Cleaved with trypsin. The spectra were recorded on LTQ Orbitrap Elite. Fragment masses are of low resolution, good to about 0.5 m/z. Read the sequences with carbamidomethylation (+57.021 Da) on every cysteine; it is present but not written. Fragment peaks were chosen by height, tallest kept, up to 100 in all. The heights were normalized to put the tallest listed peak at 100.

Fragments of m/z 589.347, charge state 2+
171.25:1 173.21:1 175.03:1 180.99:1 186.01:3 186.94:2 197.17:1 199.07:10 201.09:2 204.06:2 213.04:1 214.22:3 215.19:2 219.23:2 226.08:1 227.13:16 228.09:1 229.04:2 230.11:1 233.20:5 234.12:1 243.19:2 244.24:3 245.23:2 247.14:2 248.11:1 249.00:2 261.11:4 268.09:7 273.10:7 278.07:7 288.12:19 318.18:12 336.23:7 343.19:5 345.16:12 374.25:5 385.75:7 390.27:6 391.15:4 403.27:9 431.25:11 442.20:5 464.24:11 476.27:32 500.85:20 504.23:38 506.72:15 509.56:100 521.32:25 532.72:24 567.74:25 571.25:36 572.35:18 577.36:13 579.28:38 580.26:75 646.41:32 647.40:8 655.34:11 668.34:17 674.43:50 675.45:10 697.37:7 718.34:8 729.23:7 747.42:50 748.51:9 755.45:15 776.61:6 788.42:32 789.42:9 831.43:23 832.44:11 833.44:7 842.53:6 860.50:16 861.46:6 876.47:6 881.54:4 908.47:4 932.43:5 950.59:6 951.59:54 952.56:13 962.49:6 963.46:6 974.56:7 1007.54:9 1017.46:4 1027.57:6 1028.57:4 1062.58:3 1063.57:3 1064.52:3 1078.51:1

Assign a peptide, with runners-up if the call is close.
{"ILYNPLQGQK(+4)": "very high"}

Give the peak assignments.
[(199.07, "a2"), (227.13, "b2"), (261.11, "y2-H2O"), (318.18, "y3-H2O"), (336.23, "y3"), (390.27, "b3"), (464.24, "y4"), (476.27, "y8++ or a4"), (504.23, "b4"), (532.72, "y9++"), (577.36, "y5"), (580.26, "p-H2O++"), (674.43, "y6"), (675.45, "y6 M+1"), (697.37, "b6-NH3"), (788.42, "y7"), (789.42, "y7 M+1"), (842.53, "b7"), (881.54, "b8-H2O"), (951.59, "y8"), (952.56, "y8 M+1"), (1027.57, "b9"), (1028.57, "b9 M+1"), (1064.52, "y9")]

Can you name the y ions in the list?
y3, y4, y5, y6, y7, y8 and y9.

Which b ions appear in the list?
b2, b3, b4, b7 and b9.

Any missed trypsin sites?
No, none.

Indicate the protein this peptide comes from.
CCN family member 1 (CCN1, O00622), residues 219 to 228.